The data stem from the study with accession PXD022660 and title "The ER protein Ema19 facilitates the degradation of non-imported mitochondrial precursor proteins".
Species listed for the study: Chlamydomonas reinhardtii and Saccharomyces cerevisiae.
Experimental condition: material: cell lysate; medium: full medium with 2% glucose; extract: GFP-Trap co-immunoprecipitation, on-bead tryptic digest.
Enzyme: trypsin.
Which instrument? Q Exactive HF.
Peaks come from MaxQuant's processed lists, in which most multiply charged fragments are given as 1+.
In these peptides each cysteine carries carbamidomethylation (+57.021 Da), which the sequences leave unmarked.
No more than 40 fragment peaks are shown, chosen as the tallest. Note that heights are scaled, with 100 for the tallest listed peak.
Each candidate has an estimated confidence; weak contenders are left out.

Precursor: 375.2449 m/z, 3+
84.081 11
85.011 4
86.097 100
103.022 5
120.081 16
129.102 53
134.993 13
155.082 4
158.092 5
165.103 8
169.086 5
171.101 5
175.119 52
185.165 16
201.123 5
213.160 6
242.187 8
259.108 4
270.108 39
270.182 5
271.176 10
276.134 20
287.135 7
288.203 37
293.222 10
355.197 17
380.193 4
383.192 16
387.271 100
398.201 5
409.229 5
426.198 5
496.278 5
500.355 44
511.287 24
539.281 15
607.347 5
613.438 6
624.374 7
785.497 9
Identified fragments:
y1 +R 175.119
y2 +I 288.203
y3 +V 387.271
y4 +L 500.355
y5 +I 613.438
y7 +GD 785.497
b2 +IK 242.187
b5 +PGD 511.287
b6 +I 624.374
y1-17 158.092
y2-17 271.176
b6-17 607.347
internal-PG 155.082
internal-LV-28 185.165
internal-LV 213.160
internal-PGD 270.108
internal-PGDI 383.192
internal-KPGD 398.201
internal-PGDIL 496.278
K-17 immonium 84.081
L/I immonium 86.097
Assignment: IKPGDILVIR (prob. 98%)
Chemical formula: C52H94N14O13; Calculated mass: 1122.7125 Da; Intensity explained: 71%; Bonds covered: 7 of 9; Species: Saccharomyces cerevisiae; Neutral mass: 1122.713 Da; Residues the ladder does not order: I1-K2, G4-D5